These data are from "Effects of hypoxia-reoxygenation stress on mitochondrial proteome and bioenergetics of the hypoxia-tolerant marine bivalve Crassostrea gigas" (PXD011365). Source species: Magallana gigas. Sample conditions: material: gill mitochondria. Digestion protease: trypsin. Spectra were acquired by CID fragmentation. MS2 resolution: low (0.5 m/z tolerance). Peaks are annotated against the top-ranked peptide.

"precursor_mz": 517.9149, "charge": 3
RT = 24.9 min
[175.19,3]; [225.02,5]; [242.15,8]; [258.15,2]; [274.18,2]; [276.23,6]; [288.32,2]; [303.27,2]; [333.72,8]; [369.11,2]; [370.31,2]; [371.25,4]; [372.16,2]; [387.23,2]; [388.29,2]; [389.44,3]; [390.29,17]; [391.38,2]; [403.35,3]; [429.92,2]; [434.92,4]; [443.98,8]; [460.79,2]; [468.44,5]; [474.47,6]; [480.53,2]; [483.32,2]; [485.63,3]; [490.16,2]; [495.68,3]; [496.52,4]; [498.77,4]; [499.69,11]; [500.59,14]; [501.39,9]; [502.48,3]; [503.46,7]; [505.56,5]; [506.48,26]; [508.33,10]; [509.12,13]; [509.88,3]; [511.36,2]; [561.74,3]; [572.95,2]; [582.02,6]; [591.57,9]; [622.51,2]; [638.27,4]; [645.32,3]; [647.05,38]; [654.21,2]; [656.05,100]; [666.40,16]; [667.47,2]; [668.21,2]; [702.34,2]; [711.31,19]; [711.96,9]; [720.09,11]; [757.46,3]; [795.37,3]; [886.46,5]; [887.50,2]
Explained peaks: y1+ +R = 175.19, y2+ +T = 276.23, y3+ +N = 390.29, y5+ +FE = 666.40, y5++ = 333.72, y6+ +E = 795.37, y9++ +KEE = 591.57, y10++ +E = 656.05, y11++ +Q = 720.09, b2+ +LQ = 242.15, b3+ +E = 371.25, b6+ +KEE = 757.46, b7+ +E = 886.46, b9++ +FE = 582.02, y10-H2O++ = 647.05, b8-H2O++ = 508.33, y3+ M+1 = 391.38, y5+ M+1 = 667.47, b7+ M+1 = 887.50
Match: LQEKEEEFENTR - 99%
Modified residues: none; Precursor error: +1.0 ppm; Share of listed intensity explained: 54%; Backbone bonds with an ion: 8 of 11; Taxon: Magallana gigas